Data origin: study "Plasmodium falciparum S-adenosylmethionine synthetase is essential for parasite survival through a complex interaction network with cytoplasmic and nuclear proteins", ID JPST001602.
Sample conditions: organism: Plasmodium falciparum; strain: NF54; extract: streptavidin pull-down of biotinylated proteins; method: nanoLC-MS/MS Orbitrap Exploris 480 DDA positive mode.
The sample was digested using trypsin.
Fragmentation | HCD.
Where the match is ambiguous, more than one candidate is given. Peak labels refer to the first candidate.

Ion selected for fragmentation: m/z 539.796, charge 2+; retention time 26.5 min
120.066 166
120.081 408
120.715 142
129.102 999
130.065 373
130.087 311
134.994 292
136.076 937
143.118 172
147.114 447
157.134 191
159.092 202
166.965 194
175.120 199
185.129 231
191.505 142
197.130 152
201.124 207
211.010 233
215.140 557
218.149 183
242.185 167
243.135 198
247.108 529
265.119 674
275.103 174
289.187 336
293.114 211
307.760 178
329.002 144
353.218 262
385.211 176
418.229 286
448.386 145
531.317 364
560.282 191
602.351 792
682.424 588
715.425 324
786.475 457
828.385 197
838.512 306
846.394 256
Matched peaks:
  147.114 y1
  218.149 y2
  289.187 y3
  418.229 y4
  531.317 y5
  602.351 y6
  715.425 y7
  786.475 y8
  293.114 b2
  129.102 y1-18
  130.087 y1-17
  201.124 y2-17
  275.103 b2-18
  265.119 a2
  157.134 int AL-28
  185.129 int AL
  215.140 int IE-28
  243.135 int IE
  385.211 int AIEA
  136.076 imm(Y)
Hits:
1. EYALAIEAAK - 0.99
Elemental formula: C49H79N11O16 | Theoretical neutral mass: 1077.5706 Da | Intensity explained: 59% | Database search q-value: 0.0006 | Observed mass: 1077.577 Da